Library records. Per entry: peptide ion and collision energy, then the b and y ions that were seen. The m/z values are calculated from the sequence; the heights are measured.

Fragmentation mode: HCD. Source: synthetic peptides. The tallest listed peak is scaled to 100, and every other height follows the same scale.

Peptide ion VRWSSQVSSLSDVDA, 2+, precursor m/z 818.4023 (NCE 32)
(1332.654,100) = b12
(843.447,84) = b7
(1017.511,61) = b9
(744.379,59) = b6
(930.479,44) = b8
(205.082,40) = y2
(1130.595,39) = b10
(422.227,26) = b7++
(1217.627,20) = b11
(256.177,15) = b2
(529.288,11) = b4
(616.320,10) = b5
(465.743,9) = b8++
(304.150,8) = y3
(609.317,7) = b11++
(666.831,7) = b12++
(1431.723,7) = b13
(506.209,6) = y5
(509.259,6) = b9++
(442.256,5) = b3
(565.801,5) = b10++
(619.293,3) = y6
(793.357,3) = y8

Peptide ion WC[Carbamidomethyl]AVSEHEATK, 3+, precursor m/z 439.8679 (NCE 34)
(801.374,100) = y7
(585.299,40) = y5
(147.113,38) = y1
(900.442,38) = y8
(401.190,34) = y7++
(448.240,33) = y4
(319.198,24) = y3
(248.160,22) = y2
(450.725,18) = y8++
(293.153,17) = y5++
(714.342,15) = y6
(486.243,10) = y9++
(347.117,8) = b2
(566.259,8) = y10++
(971.479,8) = y9
(418.154,7) = b3
(500.203,4) = b8++
(357.674,3) = y6++

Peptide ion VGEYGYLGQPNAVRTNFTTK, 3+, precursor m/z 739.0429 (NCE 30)
(883.963,100) = y16++
(717.378,98) = y13++
(773.920,76) = y14++
(624.838,57) = y11++
(965.495,48) = y17++
(286.140,44) = b3
(855.452,31) = y15++
(1248.670,30) = y11
(1058.526,29) = y19++
(157.097,25) = b2
(248.160,9) = y2
(688.868,8) = y12++
(449.203,7) = b4
(349.208,6) = y3
(506.225,6) = b5
(867.468,5) = y7
(1030.016,5) = y18++
(1433.750,5) = y13
(147.113,3) = y1
(669.288,3) = b6
(782.372,3) = b7
(496.277,2) = y4
(711.367,2) = y6
(1037.574,2) = y9
(1151.617,2) = y10
(610.320,1) = y5

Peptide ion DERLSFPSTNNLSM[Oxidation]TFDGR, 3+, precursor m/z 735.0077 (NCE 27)
(829.351,100) = y7
(748.362,86) = b6
(687.836,30) = b12++
(595.283,27) = y5
(742.319,27) = y6
(232.140,21) = y2
(932.447,20) = b8
(1261.581,19) = b11
(631.294,17) = b11++
(728.330,16) = y13++
(942.435,16) = y8
(601.294,15) = b5
(1033.495,14) = b9
(1147.538,14) = b10
(494.236,13) = y4
(1056.478,13) = y9
(347.167,9) = y3
(423.211,7) = b7++
(1374.665,7) = b12
(415.179,5) = y7++
(845.415,5) = b7
(1170.521,5) = y10
(175.119,4) = y1
(401.178,3) = b3
(471.721,3) = y8++
(731.352,3) = b13++
(466.727,2) = b8++
(574.273,2) = b10++
(801.865,2) = y14++
(1358.600,2) = y12

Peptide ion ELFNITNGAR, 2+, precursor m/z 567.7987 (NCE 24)
(518.268,100) = y5
(745.395,44) = y7
(892.464,43) = y8
(243.134,32) = b2
(631.352,32) = y6
(446.735,24) = y8++
(417.220,20) = y4
(303.178,8) = y3
(504.245,8) = b4
(617.329,6) = b5
(175.119,5) = y1
(390.202,5) = b3
(373.201,3) = y7++
(503.277,3) = y9++
(246.156,2) = y2

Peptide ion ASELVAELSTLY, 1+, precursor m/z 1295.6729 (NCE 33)
(700.351,100) = b7
(500.271,97) = b5
(813.435,80) = b8
(401.203,72) = b4
(571.309,47) = b6
(288.119,31) = b3

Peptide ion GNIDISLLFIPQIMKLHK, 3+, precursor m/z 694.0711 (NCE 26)
(898.529,100) = y15++
(784.473,98) = y13++
(899.021,86) = b16++
(994.587,51) = y8
(841.015,47) = y14++
(955.071,39) = y16++
(172.072,31) = b2
(684.415,29) = y11++
(740.957,25) = y12++
(497.797,24) = y8++
(627.873,23) = y10++
(400.183,16) = b4
(285.156,11) = b3
(554.339,11) = y9++
(513.267,9) = b5
(1107.671,7) = y9
(1254.739,7) = y10
(147.113,6) = y1
(1367.823,5) = y11

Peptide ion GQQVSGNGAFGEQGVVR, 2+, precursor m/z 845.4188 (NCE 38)
(1277.623,100) = y13
(186.087,64) = b2
(314.146,56) = b3
(891.468,50) = y8
(744.400,48) = y7
(1019.527,47) = y10
(1190.591,47) = y12
(175.119,35) = y1
(558.336,31) = y5
(1376.692,27) = y14
(962.505,17) = y9
(430.277,16) = y4
(1133.570,15) = y11
(274.187,13) = y2
(687.378,7) = y6
(413.214,6) = b4
(373.256,4) = y3
(1504.750,4) = y15

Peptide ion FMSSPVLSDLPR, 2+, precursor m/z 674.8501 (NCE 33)
(896.520,100) = y8
(1070.584,91) = y10
(272.172,43) = y2
(279.116,36) = b2
(700.399,36) = y6
(385.256,29) = y3
(587.315,28) = y5
(983.552,24) = y9
(448.764,23) = y8++
(799.467,13) = y7
(366.148,11) = b3
(500.283,8) = y4
(175.119,7) = y1
(1201.625,5) = y11
(492.280,3) = y9++

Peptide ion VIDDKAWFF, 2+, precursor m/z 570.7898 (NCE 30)
(928.420,100) = y7
(166.086,73) = y1
(213.160,50) = b2
(313.155,41) = y2
(828.425,23) = b7
(1041.504,17) = y8
(975.493,16) = b8
(642.346,12) = b6
(813.393,12) = y6
(328.187,6) = b3
(698.366,6) = y5
(499.234,4) = y3
(443.214,3) = b4
(521.256,2) = y8++

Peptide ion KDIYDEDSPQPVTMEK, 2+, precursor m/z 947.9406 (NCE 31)
(704.365,100) = y6
(508.244,69) = y4
(1016.508,51) = y9
(1191.516,51) = b10
(929.476,41) = y8
(407.196,36) = y3
(357.213,32) = b3
(966.405,32) = b8
(1131.535,27) = y10
(635.304,26) = b5
(879.373,25) = b7
(1375.605,25) = y12
(244.129,24) = b2
(276.155,24) = y2
(1260.578,20) = y11
(520.277,17) = b4
(764.346,15) = b6
(147.113,13) = y1
(1538.668,13) = y13
(1387.638,6) = b12